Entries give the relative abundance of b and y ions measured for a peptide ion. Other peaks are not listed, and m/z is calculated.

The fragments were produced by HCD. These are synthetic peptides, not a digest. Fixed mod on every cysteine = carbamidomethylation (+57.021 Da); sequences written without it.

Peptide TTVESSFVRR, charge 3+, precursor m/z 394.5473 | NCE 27
{175.119, 7} [y(1)]
{203.103, 10} [b(2)]
{376.214, 17} [y(6) 2+]
{440.735, 43} [y(7) 2+]
{490.270, 100} [y(8) 2+]
{540.793, 31} [y(9) 2+]
{664.389, 1} [y(5)]
{751.421, 2} [y(6)]
{880.464, 2} [y(7)]

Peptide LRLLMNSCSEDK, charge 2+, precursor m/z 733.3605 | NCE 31
{147.113, 61} [y(1)]
{262.140, 100} [y(2)]
{270.192, 23} [b(2)]
{383.277, 6} [b(3)]
{391.182, 19} [y(3)]
{414.742, 5} [b(7) 2+]
{478.214, 28} [y(4)]
{496.361, 28} [b(4)]
{627.401, 38} [b(5)]
{638.245, 17} [y(5)]
{676.818, 6} [y(11) 2+]
{725.277, 14} [y(6)]
{741.444, 39} [b(6)]
{828.476, 25} [b(7)]
{839.320, 24} [y(7)]
{970.360, 27} [y(8)]
{988.507, 30} [b(8)]
{1075.539, 26} [b(9)]
{1083.445, 13} [y(9)]
{1196.529, 33} [y(10)]
{1204.581, 96} [b(10)]
{1319.608, 88} [b(11)]

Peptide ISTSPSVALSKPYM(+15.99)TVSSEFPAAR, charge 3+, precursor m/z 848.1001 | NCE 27
{175.119, 2} [y(1)]
{201.123, 17} [b(2)]
{302.171, 3} [b(3)]
{389.198, 7} [y(7) 2+]
{389.203, 7} [b(4)]
{414.246, 11} [y(4)]
{486.256, 1} [b(5)]
{561.314, 11} [y(5)]
{573.288, 1} [b(6)]
{606.290, 1} [y(11) 2+]
{672.356, 3} [b(7)]
{690.357, 6} [y(6)]
{736.348, 8} [y(13) 2+]
{739.882, 1} [b(14) 2+]
{743.393, 3} [b(8)]
{777.389, 10} [y(7)]
{790.405, 2} [b(15) 2+]
{800.395, 8} [y(14) 2+]
{839.940, 2} [b(16) 2+]
{843.911, 19} [y(15) 2+]
{856.477, 2} [b(9)]
{864.421, 37} [y(8)]
{900.453, 21} [y(16) 2+]
{935.972, 51} [y(17) 2+]
{943.509, 2} [b(10)]
{963.489, 6} [y(9)]
{985.506, 12} [y(18) 2+]
{1029.022, 14} [y(19) 2+]
{1064.537, 6} [y(10)]
{1077.549, 100} [y(20) 2+]
{1113.554, 1} [b(21) 2+]
{1121.065, 18} [y(21) 2+]
{1171.589, 16} [y(22) 2+]
{1211.573, 2} [y(11)]
{1215.104, 12} [y(23) 2+]
{1374.636, 1} [y(12)]
{1471.689, 15} [y(13)]
{1686.816, 1} [y(15)]
{1870.937, 1} [y(17)]

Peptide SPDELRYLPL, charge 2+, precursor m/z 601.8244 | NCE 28
{132.102, 1} [y(1)]
{185.092, 5} [b(2)]
{229.155, 100} [y(2)]
{300.119, 3} [b(3)]
{342.239, 2} [y(3)]
{349.677, 2} [b(6) 2+]
{429.162, 3} [b(4)]
{431.209, 8} [b(7) 2+]
{487.751, 8} [b(8) 2+]
{536.277, 4} [b(9) 2+]
{542.246, 1} [b(5)]
{558.308, 7} [y(9) 2+]
{661.403, 4} [y(5)]
{698.347, 4} [b(6)]
{774.487, 5} [y(6)]
{861.410, 12} [b(7)]
{903.530, 4} [y(7)]
{974.494, 63} [b(8)]
{1018.557, 11} [y(8)]
{1071.547, 1} [b(9)]
{1115.609, 1} [y(9)]

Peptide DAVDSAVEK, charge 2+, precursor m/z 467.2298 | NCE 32
{147.113, 8} [y(1)]
{187.071, 74} [b(2)]
{267.150, 1} [y(5) 2+]
{276.155, 30} [y(2)]
{286.140, 7} [b(3)]
{375.224, 16} [y(3)]
{401.167, 1} [b(4)]
{409.716, 1} [y(8) 2+]
{446.261, 9} [y(4)]
{488.199, 1} [b(5)]
{533.293, 40} [y(5)]
{559.236, 1} [b(6)]
{648.320, 100} [y(6)]
{658.304, 1} [b(7)]
{747.388, 49} [y(7)]
{818.425, 1} [y(8)]

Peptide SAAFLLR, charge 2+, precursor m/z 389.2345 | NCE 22
{159.076, 53} [b(2)]
{175.119, 5} [y(1)]
{230.114, 18} [b(3)]
{274.681, 4} [y(4) 2+]
{288.203, 9} [y(2)]
{310.200, 6} [y(5) 2+]
{345.719, 1} [y(6) 2+]
{377.182, 2} [b(4)]
{401.287, 29} [y(3)]
{490.266, 1} [b(5)]
{548.355, 48} [y(4)]
{619.393, 100} [y(5)]
{690.430, 5} [y(6)]

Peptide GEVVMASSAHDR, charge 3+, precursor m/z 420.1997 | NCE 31
{175.119, 28} [y(1)]
{187.071, 59} [b(2)]
{214.106, 3} [y(3) 2+]
{249.625, 4} [y(4) 2+]
{286.140, 19} [b(3)]
{290.146, 5} [y(2)]
{293.141, 6} [y(5) 2+]
{336.657, 24} [y(6) 2+]
{372.175, 27} [y(7) 2+]
{385.208, 1} [b(4)]
{427.205, 14} [y(3)]
{437.695, 40} [y(8) 2+]
{487.230, 13} [y(9) 2+]
{498.242, 16} [y(4)]
{536.764, 1} [y(10) 2+]
{585.274, 27} [y(5)]
{672.306, 68} [y(6)]
{743.343, 100} [y(7)]
{874.384, 52} [y(8)]
{973.452, 3} [y(9)]

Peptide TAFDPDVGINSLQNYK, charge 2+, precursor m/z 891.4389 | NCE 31
{147.113, 8} [y(1)]
{173.092, 100} [b(2)]
{310.176, 12} [y(2)]
{320.160, 15} [b(3)]
{424.219, 27} [y(3)]
{435.187, 29} [b(4)]
{532.240, 1} [b(5)]
{552.278, 25} [y(4)]
{568.309, 2} [y(10) 2+]
{647.267, 3} [b(6)]
{665.362, 20} [y(5)]
{674.349, 35} [y(12) 2+]
{731.862, 1} [y(13) 2+]
{746.336, 10} [b(7)]
{752.394, 23} [y(6)]
{803.357, 3} [b(8)]
{866.437, 49} [y(7)]
{916.441, 3} [b(9)]
{979.521, 15} [y(8)]
{1036.542, 91} [y(9)]
{1135.611, 27} [y(10)]
{1230.600, 1} [b(12)]
{1250.638, 13} [y(11)]
{1347.690, 64} [y(12)]
{1462.717, 10} [y(13)]
{1609.786, 2} [y(14)]

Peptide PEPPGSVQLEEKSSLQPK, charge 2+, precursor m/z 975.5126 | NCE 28
{227.103, 4} [b(2)]
{244.166, 8} [y(2)]
{324.155, 2} [b(3)]
{485.308, 1} [y(4)]
{565.262, 1} [b(6)]
{572.340, 1} [y(5)]
{646.330, 1} [b(12) 2+]
{659.372, 1} [y(6)]
{664.330, 2} [b(7)]
{787.467, 1} [y(7)]
{789.904, 1} [b(15) 2+]
{792.389, 1} [b(8)]
{813.938, 2} [y(15) 2+]
{862.465, 100} [y(16) 2+]
{905.473, 1} [b(9)]
{916.510, 1} [y(8)]
{926.986, 2} [y(17) 2+]
{1045.552, 1} [y(9)]
{1158.636, 2} [y(10)]
{1286.695, 1} [y(11)]
{1626.870, 1} [y(15)]
{1706.859, 1} [b(16)]